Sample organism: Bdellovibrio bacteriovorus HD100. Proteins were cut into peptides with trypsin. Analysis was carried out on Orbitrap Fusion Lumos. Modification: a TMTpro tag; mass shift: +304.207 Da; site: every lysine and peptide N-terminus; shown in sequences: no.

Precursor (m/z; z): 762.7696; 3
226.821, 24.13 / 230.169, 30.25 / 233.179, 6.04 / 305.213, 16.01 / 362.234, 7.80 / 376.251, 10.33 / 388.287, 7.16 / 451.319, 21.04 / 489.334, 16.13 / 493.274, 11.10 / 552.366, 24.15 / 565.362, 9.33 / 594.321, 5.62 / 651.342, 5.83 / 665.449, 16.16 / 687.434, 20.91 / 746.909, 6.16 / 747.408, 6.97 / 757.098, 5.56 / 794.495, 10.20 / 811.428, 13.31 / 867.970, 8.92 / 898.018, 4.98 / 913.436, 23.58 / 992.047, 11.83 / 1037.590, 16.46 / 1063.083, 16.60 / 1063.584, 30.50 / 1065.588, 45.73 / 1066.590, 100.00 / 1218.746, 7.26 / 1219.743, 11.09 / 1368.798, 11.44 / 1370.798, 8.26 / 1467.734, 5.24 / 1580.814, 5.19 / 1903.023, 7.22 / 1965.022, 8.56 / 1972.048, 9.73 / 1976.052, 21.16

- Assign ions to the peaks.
  305.213 → tag ion
362.234 → b1
451.319 → y1
493.274 → b2
552.366 → y2
594.321 → b3
651.342 → b4
665.449 → y3
687.434 → y6²⁺
746.909 → b8²⁺
747.408 → b8²⁺ isotope
757.098 → precursor-NH3³⁺
794.495 → y4
811.428 → b9²⁺
867.970 → b10²⁺
913.436 → b6

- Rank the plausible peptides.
  GMTGFDFKEITK (0.99)

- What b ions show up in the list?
  b1, b2, b3, b4, b6, b8, b9 and b10.